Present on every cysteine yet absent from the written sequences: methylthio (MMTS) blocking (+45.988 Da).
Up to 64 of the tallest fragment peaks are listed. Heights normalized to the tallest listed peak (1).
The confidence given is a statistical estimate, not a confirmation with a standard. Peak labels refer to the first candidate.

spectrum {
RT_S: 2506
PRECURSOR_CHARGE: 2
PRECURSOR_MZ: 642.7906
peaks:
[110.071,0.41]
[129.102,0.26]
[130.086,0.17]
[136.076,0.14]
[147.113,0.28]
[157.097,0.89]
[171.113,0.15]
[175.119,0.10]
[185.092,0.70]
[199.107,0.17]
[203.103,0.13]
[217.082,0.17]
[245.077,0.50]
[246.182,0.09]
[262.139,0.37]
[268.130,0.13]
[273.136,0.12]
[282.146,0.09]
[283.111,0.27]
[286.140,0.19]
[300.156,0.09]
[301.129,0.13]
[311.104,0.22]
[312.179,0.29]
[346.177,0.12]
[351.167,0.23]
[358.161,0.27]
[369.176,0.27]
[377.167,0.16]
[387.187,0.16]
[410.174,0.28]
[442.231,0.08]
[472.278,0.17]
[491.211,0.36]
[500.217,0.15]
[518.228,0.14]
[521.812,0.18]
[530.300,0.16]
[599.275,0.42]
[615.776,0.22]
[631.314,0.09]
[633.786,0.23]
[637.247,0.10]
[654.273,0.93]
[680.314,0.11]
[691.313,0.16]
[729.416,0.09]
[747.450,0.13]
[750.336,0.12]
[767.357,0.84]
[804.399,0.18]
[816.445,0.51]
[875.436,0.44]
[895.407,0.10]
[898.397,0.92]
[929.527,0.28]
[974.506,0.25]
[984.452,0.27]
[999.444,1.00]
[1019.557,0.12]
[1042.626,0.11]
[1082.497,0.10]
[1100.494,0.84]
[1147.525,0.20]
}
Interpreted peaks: 147.11 (y1 +K), 262.14 (y2 +D), 377.17 (y3 +D), 491.21 (y4 +N), 654.27 (y5 +Y), 767.36 (y6 +I), 898.40 (y7 +M), 999.44 (y8 +T), 1100.49 (y9 +T), 599.28 (y10²⁺ +P), 185.09 (b2 +SP), 286.14 (b3 +T), 387.19 (b4 +T), 518.23 (b5 +M), 631.31 (b6 +I), 129.10 (y1-H2O), 130.09 (y1-NH3), 637.25 (y5-NH3), 750.34 (y6-NH3), 268.13 (b3-H2O), 369.18 (b4-H2O), 157.10 (a2), 633.79 (p-H2O²⁺), 171.11 (PT-CO internal), 199.11 (PT internal), 203.10 (TT internal), 282.15 (PTT-H2O internal), 300.16 (PTT internal), 346.18 (TMI internal), 136.08 (immonium Y)
Putative peptide: SPTTMIYNDDK
Confidence: 0.99
Other contenders: -
Calculated mass: 1283.5704 Da
Error: -2.9 ppm
Share of listed intensity explained: 60%
Taxon: Rattus norvegicus
Neutral mass: 1283.567 Da

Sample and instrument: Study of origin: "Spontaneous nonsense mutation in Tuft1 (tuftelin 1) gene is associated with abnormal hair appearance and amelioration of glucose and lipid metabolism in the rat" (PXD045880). This one is from Rattus norvegicus. Liver powder solubilised in 1% SDS, reduced with TCEP, alkylated with MMTS, SP4 cleanup, Lys-C/trypsin digestion, C18 desalting; 50 cm C18 nanoLC, 120 min gradient, Orbitrap Exploris 480 DDA with FAIMS (-40/-60 V). Protein cleavage by trypsin. Acquisition details: instrument Orbitrap Exploris 480, fragmentation HCD.